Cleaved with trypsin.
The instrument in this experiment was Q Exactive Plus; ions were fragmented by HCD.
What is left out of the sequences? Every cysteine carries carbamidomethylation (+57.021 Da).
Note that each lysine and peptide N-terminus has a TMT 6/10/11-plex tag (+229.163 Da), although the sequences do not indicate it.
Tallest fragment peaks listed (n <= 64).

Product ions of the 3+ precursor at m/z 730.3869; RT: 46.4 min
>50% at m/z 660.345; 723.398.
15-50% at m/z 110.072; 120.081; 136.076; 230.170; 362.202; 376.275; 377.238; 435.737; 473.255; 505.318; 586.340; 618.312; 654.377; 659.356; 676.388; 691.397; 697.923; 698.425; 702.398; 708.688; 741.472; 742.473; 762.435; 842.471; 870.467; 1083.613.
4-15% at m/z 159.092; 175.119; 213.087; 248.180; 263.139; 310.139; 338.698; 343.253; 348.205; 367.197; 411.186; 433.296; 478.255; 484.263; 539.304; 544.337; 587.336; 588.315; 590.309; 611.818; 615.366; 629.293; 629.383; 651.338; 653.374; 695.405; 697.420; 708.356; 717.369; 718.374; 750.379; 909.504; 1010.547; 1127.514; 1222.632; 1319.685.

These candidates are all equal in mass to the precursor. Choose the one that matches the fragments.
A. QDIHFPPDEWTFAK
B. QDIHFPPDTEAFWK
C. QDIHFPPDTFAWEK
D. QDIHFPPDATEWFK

Answer: C

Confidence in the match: secure, 99%
Fragment annotation:
- imm. H, 110.072
- imm. F, 120.081
- imm. W, 159.092
- int. PD, 213.087
- whole tag, 230.170
- int. PPD, 310.139
- b4^2, 362.202
- y1, 376.275
- int. PPDT, 411.186
- b5^2, 435.737
- b2, 473.255
- b6^2, 484.263
- y2, 505.318
- b3, 586.340
- b8^2, 590.309
- y8^2, 611.818
- int. PPDTFA, 629.293
- y9-H2O^2, 651.338
- y9^2, 660.345
- y3, 691.397
- a4, 695.405
- b4, 723.398
- y4, 762.435
- a5, 842.471
- b5, 870.467
- y5, 909.504
- y6, 1010.547
- y8, 1222.632
- y9, 1319.685